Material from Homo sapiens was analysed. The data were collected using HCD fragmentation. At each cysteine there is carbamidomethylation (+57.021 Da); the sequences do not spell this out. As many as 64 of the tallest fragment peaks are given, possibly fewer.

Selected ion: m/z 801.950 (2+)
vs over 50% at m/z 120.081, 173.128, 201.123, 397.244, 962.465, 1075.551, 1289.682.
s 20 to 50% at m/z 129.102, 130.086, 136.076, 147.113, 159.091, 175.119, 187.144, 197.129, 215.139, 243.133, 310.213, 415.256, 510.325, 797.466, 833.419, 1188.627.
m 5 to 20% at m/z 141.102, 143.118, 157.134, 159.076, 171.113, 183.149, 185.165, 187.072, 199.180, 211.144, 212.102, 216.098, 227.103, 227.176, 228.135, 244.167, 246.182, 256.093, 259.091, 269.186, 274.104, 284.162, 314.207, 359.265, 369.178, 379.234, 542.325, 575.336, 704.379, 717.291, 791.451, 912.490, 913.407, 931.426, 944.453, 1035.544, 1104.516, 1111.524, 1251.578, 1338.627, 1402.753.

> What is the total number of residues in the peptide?
The peptide has 14 residues.

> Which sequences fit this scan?
* SLITLLEEESEIVK | 99%

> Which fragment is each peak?
y1-18 129.102; y1-17 130.086; y1 147.113; a2 173.128; IT-28 internal 187.144; IT-18 internal 197.129; LI-28 internal 199.180; b2 201.123; IT internal 215.139; LI internal 227.176; LE internal 243.133; y2 246.182; EE internal 259.091; b3 314.207; y3 359.265; b4-18 397.244; b4 415.256; b5-18 510.325; y5 575.336; y6 704.379; y7 833.419; y8-18 944.453; y8 962.465; y9 1075.551; y10 1188.627; y11 1289.682; y12 1402.753

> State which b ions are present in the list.
b2, b3 and b4.

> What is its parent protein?
Putative ATP-dependent RNA helicase DHX57 (DHX57, Q6P158), residues 410 to 423.

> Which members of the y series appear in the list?
y1, y2, y3, y5, y6, y7, y8, y9, y10, y11 and y12.